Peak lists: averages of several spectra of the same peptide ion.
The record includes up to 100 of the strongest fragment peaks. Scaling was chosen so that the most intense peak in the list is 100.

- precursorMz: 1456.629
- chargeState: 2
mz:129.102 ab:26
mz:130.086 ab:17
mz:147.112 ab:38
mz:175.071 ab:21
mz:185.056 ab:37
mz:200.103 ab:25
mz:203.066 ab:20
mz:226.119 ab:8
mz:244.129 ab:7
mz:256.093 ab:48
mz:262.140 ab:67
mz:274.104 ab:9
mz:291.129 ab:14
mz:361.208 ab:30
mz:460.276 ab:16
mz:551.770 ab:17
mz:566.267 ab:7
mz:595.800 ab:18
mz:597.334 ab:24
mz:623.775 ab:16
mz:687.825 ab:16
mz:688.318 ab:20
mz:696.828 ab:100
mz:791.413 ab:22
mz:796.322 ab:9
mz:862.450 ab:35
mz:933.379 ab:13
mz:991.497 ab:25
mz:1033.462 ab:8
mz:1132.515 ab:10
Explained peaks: 129.102: y1-18; 130.086: y1-17; 147.112: y1; 175.071: DS-28 internal; 185.056: DS-18 internal; 200.103: AQ internal; 203.066: DS internal; 244.129: y2-18; 256.093: DSA-18 internal; 262.140: y2; 274.104: DSA internal; 361.208: y3; 460.276: y4; 597.334: y5; 687.825: y13-18^2; 688.318: y13-17^2; 696.828: y13^2; 791.413: y7; 862.450: y8; 991.497: y9
Rank 1: C[Carbamidomethyl]GEEDDTSGHYLRDSAQEAGHHVVDK, fairly high, 90%
PTMs: carbamidomethylation on C1; Molecular formula: C118H178N38O47S; Calculated monoisotopic mass: 2911.2427 Da; Share of listed intensity explained: 84%; Backbone bonds with an ion: 9 of 25; Residues whose order the peaks leave open: C1-R13, D14-Q17, G20-H21

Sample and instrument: In terms of species, the sample is from Escherichia coli. Acquired with HCD fragmentation.